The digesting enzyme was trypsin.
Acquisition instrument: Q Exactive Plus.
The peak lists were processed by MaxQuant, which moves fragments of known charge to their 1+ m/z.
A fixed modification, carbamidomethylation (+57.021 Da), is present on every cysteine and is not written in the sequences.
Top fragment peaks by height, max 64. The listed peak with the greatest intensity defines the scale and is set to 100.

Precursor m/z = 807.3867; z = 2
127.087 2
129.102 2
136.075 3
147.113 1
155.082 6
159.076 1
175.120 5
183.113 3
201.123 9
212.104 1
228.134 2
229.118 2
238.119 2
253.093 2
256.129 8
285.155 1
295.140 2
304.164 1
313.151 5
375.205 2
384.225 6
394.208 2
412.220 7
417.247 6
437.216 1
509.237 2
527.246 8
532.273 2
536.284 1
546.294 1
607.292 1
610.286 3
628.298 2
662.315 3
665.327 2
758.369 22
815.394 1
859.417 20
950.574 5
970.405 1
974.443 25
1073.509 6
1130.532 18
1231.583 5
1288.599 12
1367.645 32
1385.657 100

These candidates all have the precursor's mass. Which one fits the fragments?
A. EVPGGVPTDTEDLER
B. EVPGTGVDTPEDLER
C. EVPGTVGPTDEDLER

Result: B, EVPGTGVDTPEDLER. Ion types: b and y; matched: 8 for A, 13 for B and 10 for C.

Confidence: 99%
Ions assigned: 127.087 [int(PG-CO)] | 155.082 [int(PG)] | 159.076 [int(GT)] | 175.120 [y1] | 201.123 [a2] | 229.118 [b2] | 238.119 [int(PGT-H2O)] | 256.129 [int(PGT)] | 304.164 [y2] | 313.151 [int(PGTG)] | 412.220 [int(PGTGV)] | 417.247 [y3] | 527.246 [int(PGTGVD)] | 532.273 [y4] | 607.292 [y11-H2O(2+)] | 758.369 [y6] | 859.417 [y7] | 974.443 [y8] | 1073.509 [y9] | 1130.532 [y10] | 1231.583 [y11] | 1288.599 [y12] | 1367.645 [y13-H2O] | 1385.657 [y13]